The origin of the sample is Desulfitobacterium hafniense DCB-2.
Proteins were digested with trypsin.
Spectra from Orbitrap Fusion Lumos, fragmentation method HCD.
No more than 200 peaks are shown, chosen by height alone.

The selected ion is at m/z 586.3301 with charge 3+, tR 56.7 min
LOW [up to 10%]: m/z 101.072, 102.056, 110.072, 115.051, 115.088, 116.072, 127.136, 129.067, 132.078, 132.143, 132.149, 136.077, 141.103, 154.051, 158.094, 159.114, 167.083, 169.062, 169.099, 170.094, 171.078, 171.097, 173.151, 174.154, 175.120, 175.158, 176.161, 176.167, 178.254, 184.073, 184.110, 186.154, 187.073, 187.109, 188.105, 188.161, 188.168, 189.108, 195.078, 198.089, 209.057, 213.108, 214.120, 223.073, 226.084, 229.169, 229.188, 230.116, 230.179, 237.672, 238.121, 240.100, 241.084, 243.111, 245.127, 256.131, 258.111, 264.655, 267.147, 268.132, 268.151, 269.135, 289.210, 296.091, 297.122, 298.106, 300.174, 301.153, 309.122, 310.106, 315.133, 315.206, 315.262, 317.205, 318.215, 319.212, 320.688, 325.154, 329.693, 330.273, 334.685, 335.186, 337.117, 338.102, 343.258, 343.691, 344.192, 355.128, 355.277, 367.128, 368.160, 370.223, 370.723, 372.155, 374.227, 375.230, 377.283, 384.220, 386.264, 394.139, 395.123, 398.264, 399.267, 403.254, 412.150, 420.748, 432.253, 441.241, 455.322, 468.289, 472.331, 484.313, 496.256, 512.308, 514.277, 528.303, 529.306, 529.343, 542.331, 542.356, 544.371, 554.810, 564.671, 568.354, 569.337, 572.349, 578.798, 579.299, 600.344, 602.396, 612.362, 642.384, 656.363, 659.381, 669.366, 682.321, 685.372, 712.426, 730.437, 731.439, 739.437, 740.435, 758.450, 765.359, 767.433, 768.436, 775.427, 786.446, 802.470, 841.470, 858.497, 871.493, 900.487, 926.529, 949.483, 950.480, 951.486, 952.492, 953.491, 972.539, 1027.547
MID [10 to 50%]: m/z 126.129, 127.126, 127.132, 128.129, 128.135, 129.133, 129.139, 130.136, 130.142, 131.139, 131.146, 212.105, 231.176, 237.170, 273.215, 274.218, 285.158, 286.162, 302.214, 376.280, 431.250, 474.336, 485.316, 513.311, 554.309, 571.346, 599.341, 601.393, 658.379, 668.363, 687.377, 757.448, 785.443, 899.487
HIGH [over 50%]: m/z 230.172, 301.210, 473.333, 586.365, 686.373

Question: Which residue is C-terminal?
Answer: K (lysine).

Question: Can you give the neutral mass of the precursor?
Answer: The value is 1755.968 Da, the product of (m/z − 1.00728) and 3.

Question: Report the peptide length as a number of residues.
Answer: 14 residues long.

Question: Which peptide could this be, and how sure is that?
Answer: (tmt)-SGGPASVNQEGAPK(tmt)
How sure: 0.99

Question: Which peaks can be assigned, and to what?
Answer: 473.333 (y2), 230.172 (intact tag), 686.373 (b6), 599.341 (b5), 431.250 (b3), 668.363 (b6-H2O), 129.139 (reporter), 129.133 (reporter), 601.393 (y4), 131.146 (reporter), 127.132 (reporter), 128.135 (reporter), 376.280 (y1), 130.136 (reporter), 231.176 (intact tag M+1), 131.139 (reporter), 128.129 (reporter), 130.142 (reporter), 571.346 (a5), 126.129 (reporter), 127.126 (reporter), 658.379 (a6), 474.336 (y2 M+1), 687.377 (b6 M+1), 785.443 (b7), 212.105 (int(GGP)), 899.487 (b8), 237.170 (y2++), 757.448 (a7), 669.366 (b6-H2O M+1), 730.437 (y5), 600.344 (b5 M+1), 767.433 (b7-H2O), 243.111 (int(NQ)), 602.396 (y4 M+1), 544.371 (y3), 317.205 (b1), 374.227 (b2), 432.253 (b3 M+1), 159.114 (int(SV-CO)), 572.349 (a5 M+1), 528.303 (b4), 900.487 (b8 M+1), 786.446 (b7 M+1), 659.381 (a6 M+1), 712.426 (y5-H2O), 731.439 (y5 M+1), 214.120 (int(VN)), 768.436 (b7-H2O M+1), 841.470 (y6-NH3), 141.103 (int(PA-CO)), 258.111 (int(QE)), 377.283 (y1 M+1), 403.254 (a3), 187.109 (int(SV)), 758.450 (a7 M+1), 240.100 (int(QE-H2O)), 238.121 (int(PAS-H2O)), 297.122 (int(QEG-H2O)), 372.155 (int(NQE)), 101.072 (imm. Q), 529.306 (b4 M+1), 132.143 (reporter M+1), 187.073 (int(EG)), 237.672 (y2++ M+1), 169.099 (int(PA)), 315.133 (int(QEG)), 129.067 (int(GA)), 871.493 (a8), 230.116 (int(QE-CO)), 289.210 (a1), 858.497 (y6), 169.062 (int(EG-H2O)), 420.748 (y6-H2O++), 1027.547 (b9), 132.149 (reporter M+1), 256.131 (int(PAS)), 375.230 (b2 M+1), 102.056 (imm. E), 455.322 (y2-H2O), 301.153 (int(SVN)), 972.539 (y7), 127.136 (reporter), 115.051 (int(GG))

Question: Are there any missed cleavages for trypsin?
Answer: No, none.

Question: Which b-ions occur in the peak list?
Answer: b1, b2, b3, b4, b5, b6, b7, b8 and b9.

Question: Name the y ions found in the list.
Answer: y1, y2, y3, y4, y5, y6 and y7.

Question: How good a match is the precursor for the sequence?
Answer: Against the calculated m/z of 586.3246, the error is +9.3 ppm.